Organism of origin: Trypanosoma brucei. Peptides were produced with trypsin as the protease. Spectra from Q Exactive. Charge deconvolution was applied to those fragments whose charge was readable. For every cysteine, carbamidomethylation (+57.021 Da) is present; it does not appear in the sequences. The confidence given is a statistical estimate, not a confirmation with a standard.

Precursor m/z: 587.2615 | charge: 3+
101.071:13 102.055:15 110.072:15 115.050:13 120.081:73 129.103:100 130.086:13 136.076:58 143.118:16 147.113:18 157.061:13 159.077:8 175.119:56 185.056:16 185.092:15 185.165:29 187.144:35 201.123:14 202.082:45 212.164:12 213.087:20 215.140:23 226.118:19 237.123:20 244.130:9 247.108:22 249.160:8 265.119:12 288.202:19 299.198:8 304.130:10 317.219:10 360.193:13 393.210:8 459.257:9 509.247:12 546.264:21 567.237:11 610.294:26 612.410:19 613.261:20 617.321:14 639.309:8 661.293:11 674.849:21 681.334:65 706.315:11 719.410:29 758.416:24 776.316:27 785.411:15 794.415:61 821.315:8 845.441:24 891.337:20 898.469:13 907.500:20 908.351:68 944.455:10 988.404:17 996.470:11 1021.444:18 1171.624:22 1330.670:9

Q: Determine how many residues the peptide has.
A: 14 residues long.

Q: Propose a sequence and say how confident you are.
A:
1. SNFFDKISCDQQDR: confident

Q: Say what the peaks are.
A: 101.071 is imm(Q) | 120.081 is imm(F) | 175.119 is y1 | 185.056 is b2-NH3 | 202.082 is b2 | 265.119 is y4-NH3 2+ | 546.264 is y4 | 661.293 is y5 | 706.315 is y11 2+ | 821.315 is y6 | 891.337 is y7-NH3 | 908.351 is y7 | 1021.444 is y8